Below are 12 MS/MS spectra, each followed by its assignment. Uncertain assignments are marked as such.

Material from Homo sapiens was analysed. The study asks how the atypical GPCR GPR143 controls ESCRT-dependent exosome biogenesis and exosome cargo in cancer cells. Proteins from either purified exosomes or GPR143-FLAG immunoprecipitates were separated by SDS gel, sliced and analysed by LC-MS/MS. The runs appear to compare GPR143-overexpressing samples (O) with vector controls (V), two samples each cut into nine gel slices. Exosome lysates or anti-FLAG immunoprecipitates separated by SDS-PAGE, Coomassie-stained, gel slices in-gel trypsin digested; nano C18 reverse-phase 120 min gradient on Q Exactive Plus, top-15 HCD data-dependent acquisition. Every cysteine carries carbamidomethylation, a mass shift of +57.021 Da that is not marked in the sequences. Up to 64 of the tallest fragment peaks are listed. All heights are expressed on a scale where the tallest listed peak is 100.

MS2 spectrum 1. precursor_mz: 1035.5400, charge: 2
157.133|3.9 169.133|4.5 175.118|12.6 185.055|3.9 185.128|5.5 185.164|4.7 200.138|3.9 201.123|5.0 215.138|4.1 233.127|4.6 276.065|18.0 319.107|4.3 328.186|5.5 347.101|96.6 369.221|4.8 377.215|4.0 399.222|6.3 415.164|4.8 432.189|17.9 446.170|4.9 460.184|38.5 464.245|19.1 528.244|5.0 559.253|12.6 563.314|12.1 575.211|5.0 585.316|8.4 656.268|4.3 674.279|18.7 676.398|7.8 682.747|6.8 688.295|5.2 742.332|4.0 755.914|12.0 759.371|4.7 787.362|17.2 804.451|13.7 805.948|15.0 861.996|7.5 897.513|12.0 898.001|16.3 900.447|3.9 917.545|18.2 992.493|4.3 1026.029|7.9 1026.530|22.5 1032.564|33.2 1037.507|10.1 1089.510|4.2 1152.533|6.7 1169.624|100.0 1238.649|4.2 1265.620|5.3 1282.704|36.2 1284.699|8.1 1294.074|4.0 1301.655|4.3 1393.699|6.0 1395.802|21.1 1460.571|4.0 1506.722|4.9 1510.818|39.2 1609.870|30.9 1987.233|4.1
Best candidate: CDAIVDLIHDIQIVSTTR with an M+1 precursor - 99%
Peak labels: y10 at 1169.624; b3 at 347.101; y13 at 1510.818; b4 at 460.184; y11 at 1282.704; y9 at 1032.564; y14 at 1609.870; precursor-NH3^2+ at 1026.530; y12 at 1395.802; y4 at 464.245; b6 at 674.279; y8 at 917.545; b2 at 276.065; a4 at 432.189; b7 at 787.362; y16^2+ iso1 at 898.001; y7 at 804.451; y1 at 175.118; b5 at 559.253; y5 at 563.314; y16^2+ at 897.513; y13^2+ at 755.914; b9 at 1037.507; y10^2+ at 585.316; precursor-H2O^2+ at 1026.029; y6 at 676.398; y15^2+ at 861.996; b10 at 1152.533; int(DAIV) at 399.222; int(AI) at 185.128; int(IVD) at 328.186; b11 at 1265.620; a7 at 759.371; b6-H2O at 656.268; a3 at 319.107; y3 at 377.215; int(AI-CO) at 157.133; b8 at 900.447

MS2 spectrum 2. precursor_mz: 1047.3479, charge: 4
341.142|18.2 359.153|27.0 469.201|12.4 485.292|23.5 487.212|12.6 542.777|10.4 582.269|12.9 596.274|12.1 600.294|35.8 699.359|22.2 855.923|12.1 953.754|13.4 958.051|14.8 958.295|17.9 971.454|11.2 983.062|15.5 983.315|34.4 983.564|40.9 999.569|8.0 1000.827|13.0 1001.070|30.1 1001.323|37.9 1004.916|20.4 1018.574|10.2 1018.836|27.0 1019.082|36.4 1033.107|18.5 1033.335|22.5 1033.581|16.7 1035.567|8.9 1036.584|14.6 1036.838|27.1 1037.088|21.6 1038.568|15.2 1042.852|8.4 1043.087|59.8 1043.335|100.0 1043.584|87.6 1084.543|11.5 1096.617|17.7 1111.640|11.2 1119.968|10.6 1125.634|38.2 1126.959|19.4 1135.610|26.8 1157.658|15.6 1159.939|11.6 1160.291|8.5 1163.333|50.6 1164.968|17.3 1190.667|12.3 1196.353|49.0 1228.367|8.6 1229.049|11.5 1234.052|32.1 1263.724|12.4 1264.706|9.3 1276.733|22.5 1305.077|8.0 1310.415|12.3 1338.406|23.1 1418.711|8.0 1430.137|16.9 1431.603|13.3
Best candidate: no reliable match

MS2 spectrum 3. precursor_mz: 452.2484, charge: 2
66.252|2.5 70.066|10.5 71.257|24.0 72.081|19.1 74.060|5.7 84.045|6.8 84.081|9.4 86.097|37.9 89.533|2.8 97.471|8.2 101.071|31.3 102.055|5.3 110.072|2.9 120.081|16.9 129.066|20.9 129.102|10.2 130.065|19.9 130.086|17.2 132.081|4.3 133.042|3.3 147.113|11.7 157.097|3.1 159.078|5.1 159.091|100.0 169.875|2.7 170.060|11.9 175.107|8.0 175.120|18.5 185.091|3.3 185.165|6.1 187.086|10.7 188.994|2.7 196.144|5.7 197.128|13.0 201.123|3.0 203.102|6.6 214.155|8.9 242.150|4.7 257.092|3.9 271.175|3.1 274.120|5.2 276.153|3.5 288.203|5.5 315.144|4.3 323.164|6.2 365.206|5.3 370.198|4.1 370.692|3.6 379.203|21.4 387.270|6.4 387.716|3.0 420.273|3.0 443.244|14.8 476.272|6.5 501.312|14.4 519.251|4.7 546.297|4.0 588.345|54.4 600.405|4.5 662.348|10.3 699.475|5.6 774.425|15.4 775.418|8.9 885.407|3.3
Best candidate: no reliable match

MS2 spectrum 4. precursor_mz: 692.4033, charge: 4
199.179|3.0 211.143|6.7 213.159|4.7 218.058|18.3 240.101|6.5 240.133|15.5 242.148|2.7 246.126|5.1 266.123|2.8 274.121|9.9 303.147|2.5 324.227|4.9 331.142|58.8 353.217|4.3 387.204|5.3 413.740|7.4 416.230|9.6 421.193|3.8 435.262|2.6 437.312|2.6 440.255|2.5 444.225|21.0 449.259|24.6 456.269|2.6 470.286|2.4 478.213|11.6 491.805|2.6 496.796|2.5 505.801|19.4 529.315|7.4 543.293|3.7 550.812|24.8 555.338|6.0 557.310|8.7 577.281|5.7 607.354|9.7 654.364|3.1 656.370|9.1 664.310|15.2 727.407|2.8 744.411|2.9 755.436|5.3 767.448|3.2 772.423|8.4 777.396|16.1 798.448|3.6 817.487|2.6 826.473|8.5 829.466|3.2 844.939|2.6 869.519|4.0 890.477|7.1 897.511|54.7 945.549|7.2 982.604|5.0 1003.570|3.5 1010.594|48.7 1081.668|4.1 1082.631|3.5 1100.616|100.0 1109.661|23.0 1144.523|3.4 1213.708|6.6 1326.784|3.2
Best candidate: GLSRLEVAALVLGCLIPLILSVGHQH with an M+1 precursor - 99%
Peak labels: y10 at 1100.616; int(LGC) at 331.142; b9 at 897.511; b10 at 1010.594; y10^2+ at 550.812; b9^2+ at 449.259; b11 at 1109.661; int(LGCL) at 444.225; b10^2+ at 505.801; int(GC) at 218.058; y7 at 777.396; b3-H2O at 240.133; y6 at 664.310; y4 at 478.213; int(CL) at 274.121; y11^2+ at 607.354; b6 at 656.370; b8 at 826.473; y14^2+ at 772.423; b8^2+ at 413.740; y8 at 890.477; int(IP) at 211.143; y11 at 1213.708; b11^2+ at 555.338; y5 at 577.281; b7 at 755.436; int(CLI) at 387.204; int(CL-CO) at 246.126; a10 at 982.604; int(LIP) at 324.227; int(LV) at 213.159; a11 at 1081.668; a9 at 869.519; y3 at 421.193; y9 at 1003.570; y12 at 1326.784; y2-H2O at 266.123; int(VAA) at 242.148; int(LIPL) at 437.312; b9-H2O^2+ at 440.255; b10-H2O^2+ at 496.796

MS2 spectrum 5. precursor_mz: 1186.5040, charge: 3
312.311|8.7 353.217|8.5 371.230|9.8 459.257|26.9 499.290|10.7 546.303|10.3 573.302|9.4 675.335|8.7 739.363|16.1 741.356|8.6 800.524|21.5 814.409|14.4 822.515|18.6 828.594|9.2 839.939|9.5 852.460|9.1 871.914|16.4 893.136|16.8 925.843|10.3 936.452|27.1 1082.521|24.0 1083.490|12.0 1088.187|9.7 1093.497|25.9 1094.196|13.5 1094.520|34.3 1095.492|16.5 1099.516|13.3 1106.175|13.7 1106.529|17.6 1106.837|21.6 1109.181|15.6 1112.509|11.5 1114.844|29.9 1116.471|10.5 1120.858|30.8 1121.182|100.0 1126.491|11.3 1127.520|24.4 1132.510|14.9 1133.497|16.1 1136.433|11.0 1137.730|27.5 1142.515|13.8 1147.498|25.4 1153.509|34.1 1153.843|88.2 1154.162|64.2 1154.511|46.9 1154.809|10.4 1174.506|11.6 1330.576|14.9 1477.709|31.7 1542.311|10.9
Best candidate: no peptide assigned

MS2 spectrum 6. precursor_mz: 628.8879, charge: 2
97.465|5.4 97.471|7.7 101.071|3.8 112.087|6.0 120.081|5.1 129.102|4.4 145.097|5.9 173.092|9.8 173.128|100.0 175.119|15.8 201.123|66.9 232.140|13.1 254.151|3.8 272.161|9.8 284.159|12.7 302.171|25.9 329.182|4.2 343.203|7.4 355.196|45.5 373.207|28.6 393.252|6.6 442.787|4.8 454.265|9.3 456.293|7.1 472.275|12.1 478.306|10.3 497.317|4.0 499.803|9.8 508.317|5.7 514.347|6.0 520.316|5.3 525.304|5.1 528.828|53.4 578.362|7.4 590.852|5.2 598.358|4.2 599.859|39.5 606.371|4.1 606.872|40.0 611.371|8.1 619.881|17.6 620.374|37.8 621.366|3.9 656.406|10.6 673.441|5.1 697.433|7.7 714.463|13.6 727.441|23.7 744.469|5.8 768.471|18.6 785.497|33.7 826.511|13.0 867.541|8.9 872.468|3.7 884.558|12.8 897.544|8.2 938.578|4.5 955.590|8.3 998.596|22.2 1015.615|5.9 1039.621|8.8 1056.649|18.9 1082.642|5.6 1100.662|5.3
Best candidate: unassigned

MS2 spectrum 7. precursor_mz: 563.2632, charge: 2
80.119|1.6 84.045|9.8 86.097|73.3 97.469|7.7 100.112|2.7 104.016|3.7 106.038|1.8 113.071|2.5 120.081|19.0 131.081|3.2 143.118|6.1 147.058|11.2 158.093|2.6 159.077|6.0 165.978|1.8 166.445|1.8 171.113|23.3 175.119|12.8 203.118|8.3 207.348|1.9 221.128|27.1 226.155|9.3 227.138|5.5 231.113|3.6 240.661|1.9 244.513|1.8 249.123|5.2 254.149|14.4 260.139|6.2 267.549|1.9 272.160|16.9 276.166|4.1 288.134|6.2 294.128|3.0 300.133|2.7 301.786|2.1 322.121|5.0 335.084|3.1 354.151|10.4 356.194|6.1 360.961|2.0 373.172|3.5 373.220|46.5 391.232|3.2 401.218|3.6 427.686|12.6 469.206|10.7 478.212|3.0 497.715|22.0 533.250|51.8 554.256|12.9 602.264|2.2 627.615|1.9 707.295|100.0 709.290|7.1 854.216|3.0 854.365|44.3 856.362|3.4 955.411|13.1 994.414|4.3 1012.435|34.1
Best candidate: none found

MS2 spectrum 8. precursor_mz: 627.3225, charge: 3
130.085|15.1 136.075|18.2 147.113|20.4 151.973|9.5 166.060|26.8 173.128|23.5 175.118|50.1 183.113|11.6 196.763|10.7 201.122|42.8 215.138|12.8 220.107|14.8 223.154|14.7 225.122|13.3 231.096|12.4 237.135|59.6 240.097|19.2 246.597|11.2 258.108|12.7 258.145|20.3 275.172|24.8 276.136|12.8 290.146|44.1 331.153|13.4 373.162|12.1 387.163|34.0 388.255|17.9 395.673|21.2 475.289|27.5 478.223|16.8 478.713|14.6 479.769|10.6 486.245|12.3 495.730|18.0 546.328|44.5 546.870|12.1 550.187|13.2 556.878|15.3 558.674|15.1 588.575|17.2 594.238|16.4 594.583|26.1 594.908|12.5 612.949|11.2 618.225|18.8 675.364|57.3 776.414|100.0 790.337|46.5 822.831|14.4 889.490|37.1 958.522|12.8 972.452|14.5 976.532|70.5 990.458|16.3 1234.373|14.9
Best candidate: M(ox)KEQQELSLTEASLQK with an M+1 precursor - 99%
Peak labels: y7 at 776.414; y9 at 976.532; y6 at 675.364; b6 at 790.337; y5 at 546.328; int(LS) at 201.122; y8 at 889.490; b3-H2O at 387.163; y4 at 475.289; y2 at 275.172; int(LS-CO) at 173.128; b6^2+ at 395.673; y1 at 147.113; y2-NH3 at 258.145; int(EQ-H2O) at 240.097; b8^2+ at 495.730; y3 at 388.255; b8 at 990.458; y1-NH3 at 130.085; b8-H2O at 972.452; b5^2+ at 331.153; y9-H2O at 958.522; b2 at 276.136; int(LT) at 215.138; int(EQ) at 258.108; int(TE) at 231.096; int(LS-H2O) at 183.113; y9-H2O^2+ at 479.769

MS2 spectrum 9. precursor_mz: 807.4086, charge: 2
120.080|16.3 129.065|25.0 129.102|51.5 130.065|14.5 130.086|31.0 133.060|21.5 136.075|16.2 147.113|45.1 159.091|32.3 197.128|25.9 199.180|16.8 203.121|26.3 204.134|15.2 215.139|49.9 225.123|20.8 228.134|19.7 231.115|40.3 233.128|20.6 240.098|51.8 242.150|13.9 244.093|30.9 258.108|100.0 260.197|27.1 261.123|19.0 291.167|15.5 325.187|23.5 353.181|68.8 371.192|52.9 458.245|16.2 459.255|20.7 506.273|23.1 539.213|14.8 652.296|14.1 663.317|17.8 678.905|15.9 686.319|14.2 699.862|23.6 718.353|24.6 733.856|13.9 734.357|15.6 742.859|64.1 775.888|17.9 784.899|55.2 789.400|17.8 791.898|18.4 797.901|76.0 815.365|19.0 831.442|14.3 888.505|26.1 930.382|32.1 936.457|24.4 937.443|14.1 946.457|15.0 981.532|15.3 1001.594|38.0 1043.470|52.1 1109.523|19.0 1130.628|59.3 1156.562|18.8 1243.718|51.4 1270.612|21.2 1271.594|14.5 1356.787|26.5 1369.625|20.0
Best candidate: not identified

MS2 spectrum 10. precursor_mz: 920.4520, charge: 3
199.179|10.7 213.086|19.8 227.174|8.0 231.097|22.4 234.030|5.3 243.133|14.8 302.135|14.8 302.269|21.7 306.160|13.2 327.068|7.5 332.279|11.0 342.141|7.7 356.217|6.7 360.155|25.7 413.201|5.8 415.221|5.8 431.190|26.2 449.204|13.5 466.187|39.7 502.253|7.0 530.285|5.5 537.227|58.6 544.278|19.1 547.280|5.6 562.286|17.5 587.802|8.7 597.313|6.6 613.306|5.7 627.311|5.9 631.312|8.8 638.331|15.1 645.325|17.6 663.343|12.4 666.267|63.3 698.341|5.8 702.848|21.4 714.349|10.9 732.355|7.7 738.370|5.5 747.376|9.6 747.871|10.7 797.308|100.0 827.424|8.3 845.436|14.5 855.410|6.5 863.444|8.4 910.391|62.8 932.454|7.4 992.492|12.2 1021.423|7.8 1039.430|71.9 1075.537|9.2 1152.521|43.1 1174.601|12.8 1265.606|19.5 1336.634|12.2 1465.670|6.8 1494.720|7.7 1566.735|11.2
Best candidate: ETFALTSLETVTEALLEIMEACMR with an M+1 precursor - 99%
Peak labels: y6 at 797.308; y8 at 1039.430; y5 at 666.267; y7 at 910.391; y4 at 537.227; y9 at 1152.521; y3 at 466.187; b4-H2O at 431.190; b3-H2O at 360.155; b2 at 231.097; b2-H2O at 213.086; y10 at 1265.606; b5-H2O at 544.278; b6-H2O at 645.325; b5 at 562.286; int(TEA) at 302.135; int(LE) at 243.133; b8-H2O at 845.436; b4 at 449.204; y2 at 306.160; b11-H2O at 1174.601; b6 at 663.343; b9 at 992.492; y11 at 1336.634; y13 at 1566.735; int(LL-CO) at 199.179; b10-H2O at 1075.537; b8 at 863.444; int(LL) at 227.174; y8-H2O at 1021.423; b7-H2O at 732.355; y12 at 1465.670; int(LLE) at 356.217; int(TEAL) at 415.221

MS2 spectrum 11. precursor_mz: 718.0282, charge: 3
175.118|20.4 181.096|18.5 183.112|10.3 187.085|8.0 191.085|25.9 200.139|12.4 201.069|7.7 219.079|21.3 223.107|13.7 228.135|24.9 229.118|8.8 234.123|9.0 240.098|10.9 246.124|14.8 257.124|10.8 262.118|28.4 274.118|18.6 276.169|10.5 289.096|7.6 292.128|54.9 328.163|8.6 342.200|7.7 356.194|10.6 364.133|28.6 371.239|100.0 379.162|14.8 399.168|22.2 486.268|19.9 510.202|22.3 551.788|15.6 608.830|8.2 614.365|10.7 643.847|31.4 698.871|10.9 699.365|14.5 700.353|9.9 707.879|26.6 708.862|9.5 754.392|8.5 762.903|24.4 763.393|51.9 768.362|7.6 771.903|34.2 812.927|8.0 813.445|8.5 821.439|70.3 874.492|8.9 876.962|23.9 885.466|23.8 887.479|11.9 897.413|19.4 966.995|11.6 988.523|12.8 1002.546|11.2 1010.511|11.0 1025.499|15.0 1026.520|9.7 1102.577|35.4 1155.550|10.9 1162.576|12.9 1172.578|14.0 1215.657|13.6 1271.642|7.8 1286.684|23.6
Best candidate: MSYQVQQAINTCLKDPVR with an M+1 precursor - 99%
Peak labels: y3 at 371.239; y14^2+ at 821.439; int(YQ) at 292.128; y13-NH3^2+ at 763.393; y9 at 1102.577; y13^2+ at 771.903; y11^2+ at 643.847; b3-H2O at 364.133; y12^2+ at 707.879; a2 at 191.085; int(QV) at 228.135; y13-H2O^2+ at 762.903; y15-NH3^2+ at 876.962; y15^2+ at 885.466; y11 at 1286.684; b4 at 510.202; b2 at 219.079; y1 at 175.118; y4 at 486.268; int(CL) at 274.118; y9^2+ at 551.788; int(SYQ) at 379.162; int(CL-CO) at 246.124; y12-NH3^2+ at 699.365; y10 at 1215.657; y8 at 988.523; int(QV-CO) at 200.139; y7 at 887.479; y16^2+ at 966.995; y17^2+ at 1010.511; y12-H2O^2+ at 698.871; int(QQ) at 257.124; y5 at 614.365; int(QVQ) at 356.194; int(QQA) at 328.163; y14-NH3^2+ at 812.927; b2-H2O at 201.069

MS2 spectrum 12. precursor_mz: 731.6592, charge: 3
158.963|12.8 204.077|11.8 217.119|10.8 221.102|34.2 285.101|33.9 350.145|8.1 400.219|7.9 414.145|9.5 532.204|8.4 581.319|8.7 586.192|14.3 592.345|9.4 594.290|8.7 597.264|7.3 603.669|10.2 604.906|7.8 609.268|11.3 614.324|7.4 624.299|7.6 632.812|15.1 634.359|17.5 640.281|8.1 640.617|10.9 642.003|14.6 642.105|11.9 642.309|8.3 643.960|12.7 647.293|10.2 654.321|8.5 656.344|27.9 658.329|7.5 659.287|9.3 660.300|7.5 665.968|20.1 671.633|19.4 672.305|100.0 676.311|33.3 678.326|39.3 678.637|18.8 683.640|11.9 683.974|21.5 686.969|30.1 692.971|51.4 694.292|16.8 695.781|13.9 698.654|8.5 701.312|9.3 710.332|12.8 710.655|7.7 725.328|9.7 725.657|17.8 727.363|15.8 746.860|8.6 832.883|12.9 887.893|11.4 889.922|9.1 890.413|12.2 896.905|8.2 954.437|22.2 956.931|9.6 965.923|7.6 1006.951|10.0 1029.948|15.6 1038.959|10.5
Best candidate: unknown